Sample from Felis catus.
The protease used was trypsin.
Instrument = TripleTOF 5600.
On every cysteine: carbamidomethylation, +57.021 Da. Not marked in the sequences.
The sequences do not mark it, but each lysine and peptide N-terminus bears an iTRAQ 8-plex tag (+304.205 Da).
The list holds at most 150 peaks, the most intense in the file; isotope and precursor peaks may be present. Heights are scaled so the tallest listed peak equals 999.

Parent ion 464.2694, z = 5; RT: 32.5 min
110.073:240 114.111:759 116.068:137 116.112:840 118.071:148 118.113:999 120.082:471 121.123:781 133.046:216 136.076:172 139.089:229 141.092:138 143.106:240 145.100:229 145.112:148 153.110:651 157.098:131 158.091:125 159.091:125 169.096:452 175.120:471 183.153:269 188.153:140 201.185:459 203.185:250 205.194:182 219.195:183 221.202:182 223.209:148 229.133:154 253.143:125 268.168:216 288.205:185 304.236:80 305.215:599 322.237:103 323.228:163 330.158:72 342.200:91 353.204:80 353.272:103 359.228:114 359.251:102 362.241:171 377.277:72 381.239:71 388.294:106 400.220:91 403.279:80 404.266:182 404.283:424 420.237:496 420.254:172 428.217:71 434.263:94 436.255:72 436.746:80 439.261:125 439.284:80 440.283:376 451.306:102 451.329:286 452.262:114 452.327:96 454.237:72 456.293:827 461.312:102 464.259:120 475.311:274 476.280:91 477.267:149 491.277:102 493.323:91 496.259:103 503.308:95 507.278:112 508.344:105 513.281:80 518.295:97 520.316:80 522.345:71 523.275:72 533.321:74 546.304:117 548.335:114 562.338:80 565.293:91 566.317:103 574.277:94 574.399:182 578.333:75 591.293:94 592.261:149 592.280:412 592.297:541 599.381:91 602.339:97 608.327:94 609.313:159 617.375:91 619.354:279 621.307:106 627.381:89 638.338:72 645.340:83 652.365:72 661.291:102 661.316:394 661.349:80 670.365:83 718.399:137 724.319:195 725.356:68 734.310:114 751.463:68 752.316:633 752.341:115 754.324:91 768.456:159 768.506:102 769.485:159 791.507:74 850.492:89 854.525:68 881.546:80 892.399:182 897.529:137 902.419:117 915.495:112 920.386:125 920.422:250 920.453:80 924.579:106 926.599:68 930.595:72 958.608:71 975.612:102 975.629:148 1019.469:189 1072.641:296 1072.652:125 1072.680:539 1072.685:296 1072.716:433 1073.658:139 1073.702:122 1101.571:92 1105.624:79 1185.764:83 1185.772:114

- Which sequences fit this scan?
  1. DGDCPAVLIPSKPLAR, confident, 99%

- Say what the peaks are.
  118.113	tag reporter
116.112	tag reporter
456.293	y(4)
121.123	tag reporter
114.111	tag reporter
752.316	b(4)
305.215	cleaved tag
1072.680	y(7)
420.237	b(1)
175.120	y(1)
592.280	b(3)
920.422	b(6)
268.168	internal PAV
1019.469	b(7)
229.133	y(2)-NH3
477.267	b(2)
975.629	y(6)
158.091	y(1)-NH3
439.261	y(4)-NH3
734.310	b(4)-H2O
1185.772	y(8)
574.277	b(3)-H2O
958.608	y(6)-NH3
854.525	y(13)-H2O++